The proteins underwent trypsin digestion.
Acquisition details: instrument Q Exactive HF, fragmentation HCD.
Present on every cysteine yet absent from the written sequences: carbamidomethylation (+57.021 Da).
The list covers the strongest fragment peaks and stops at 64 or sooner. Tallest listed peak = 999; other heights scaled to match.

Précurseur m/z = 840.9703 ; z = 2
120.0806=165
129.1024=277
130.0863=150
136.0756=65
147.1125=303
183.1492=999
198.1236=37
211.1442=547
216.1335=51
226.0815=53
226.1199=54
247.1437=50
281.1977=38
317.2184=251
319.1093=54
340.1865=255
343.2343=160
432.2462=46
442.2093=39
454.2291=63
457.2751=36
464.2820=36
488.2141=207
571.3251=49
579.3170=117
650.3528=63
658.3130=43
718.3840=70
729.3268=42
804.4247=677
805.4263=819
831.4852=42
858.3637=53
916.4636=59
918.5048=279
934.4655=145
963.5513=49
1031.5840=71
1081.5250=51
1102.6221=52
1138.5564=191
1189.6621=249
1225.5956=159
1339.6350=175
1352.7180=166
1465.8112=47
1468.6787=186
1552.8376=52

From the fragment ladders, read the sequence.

The precursor at m/z 840.9703, charge 2+, has a neutral mass of 1679.926 Da.

Stepping through the y ions from the C-terminus, beginning from water plus a proton (19.018):
y1 147.1125: +128.0947 = K
y3 343.2343: +196.1218 = a gap that may be P + V (this step gives no order)
y4 457.2751: +114.0408 = N
y5 571.3251: +114.0500 = N
y6 718.3840: +147.0589 = F
y7 831.4852: +113.1012 = L/I
y8 918.5048: +87.0196 = S
y9 1031.5840: +113.0792 = L/I
y10 1102.6221: +71.0381 = A
y11 1189.6621: +87.0400 = S
y12 1352.7180: +163.0559 = Y
y13 1465.8112: +113.0932 = L/I
y14 1552.8376: +87.0264 = S
Taking the last y ion from MH+ leaves 128.10 = K

b series, read from the N-terminus, beginning at a proton (1.007):
b2 216.1335: +215.1262 = a gap that may be K + S (this step gives no order)
b 579.3170: +363.1835 = a gap, left open
b 650.3528: +71.0358 = A
b 963.5513: +313.1985 = a gap, left open

From these steps alone: KSLYSALSLFNN[196.1218]K. L is written for L/I.

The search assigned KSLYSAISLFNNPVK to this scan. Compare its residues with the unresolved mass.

196.1218: PV, 196.121 by calculation
Peptide mass: 1679.925 Da (calculated).

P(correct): 99%
Annotation:
m/z 147.1125: y1 +K
m/z 343.2343: y3 +PV
m/z 457.2751: y4 +N
m/z 571.3251: y5 +N
m/z 718.3840: y6 +F
m/z 831.4852: y7 +L
m/z 918.5048: y8 +S
m/z 1031.5840: y9 +I
m/z 1102.6221: y10 +A
m/z 1189.6621: y11 +S
m/z 1352.7180: y12 +Y
m/z 1465.8112: y13 +L
m/z 1552.8376: y14 +S
m/z 216.1335: b2 +KS
m/z 579.3170: b5 +LYS
m/z 650.3528: b6 +A
m/z 963.5513: b9 +ISL
m/z 129.1024: y1-H2O
m/z 130.0863: y1-NH3
m/z 198.1236: b2-H2O
m/z 120.0806: imm F
m/z 136.0756: imm Y